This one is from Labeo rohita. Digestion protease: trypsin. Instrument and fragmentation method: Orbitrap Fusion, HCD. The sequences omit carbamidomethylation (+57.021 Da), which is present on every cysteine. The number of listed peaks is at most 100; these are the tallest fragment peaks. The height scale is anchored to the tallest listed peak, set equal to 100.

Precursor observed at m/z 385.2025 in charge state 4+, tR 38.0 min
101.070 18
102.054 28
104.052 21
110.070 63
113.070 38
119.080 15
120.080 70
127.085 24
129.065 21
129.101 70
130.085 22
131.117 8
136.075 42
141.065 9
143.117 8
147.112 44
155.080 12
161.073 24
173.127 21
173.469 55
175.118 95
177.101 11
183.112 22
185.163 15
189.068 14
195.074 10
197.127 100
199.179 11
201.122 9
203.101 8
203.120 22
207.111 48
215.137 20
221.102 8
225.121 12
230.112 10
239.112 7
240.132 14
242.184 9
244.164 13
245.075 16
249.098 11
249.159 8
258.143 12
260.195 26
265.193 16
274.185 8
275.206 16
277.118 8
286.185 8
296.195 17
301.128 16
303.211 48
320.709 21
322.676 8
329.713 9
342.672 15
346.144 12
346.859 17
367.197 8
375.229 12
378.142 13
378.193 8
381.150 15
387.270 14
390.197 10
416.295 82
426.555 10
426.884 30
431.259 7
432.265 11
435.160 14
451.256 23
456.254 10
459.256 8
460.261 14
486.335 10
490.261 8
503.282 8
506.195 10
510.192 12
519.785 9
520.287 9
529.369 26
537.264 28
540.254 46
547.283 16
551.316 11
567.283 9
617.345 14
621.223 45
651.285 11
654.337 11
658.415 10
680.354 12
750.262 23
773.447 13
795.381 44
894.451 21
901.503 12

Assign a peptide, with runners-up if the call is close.
ELQEHGADELLKR
Match confidence: high, 90%

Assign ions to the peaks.
- 175.118: y1
- 303.211: y2
- 416.295: y3
- 265.193: y4++
- 658.415: y5
- 329.713: y5++
- 773.447: y6
- 901.503: y8
- 451.256: y8++
- 519.785: y9++
- 346.859: y9+++
- 286.185: y2-NH3
- 320.709: y5-H2O++
- 225.121: b2-H2O
- 102.054: a1
- 215.137: a2
- 381.150: internal HGAD
- 101.070: imm. Q
- 110.070: imm. H
- 520.287: y9++ M+1
Probable co-eluting peptide: AGMVDEFEKK, 3+, precursor 385.19. Ions: b2 129.065, y1 147.112, y2 275.206, y4 551.316, y5 680.354, y6 795.381, y7 894.451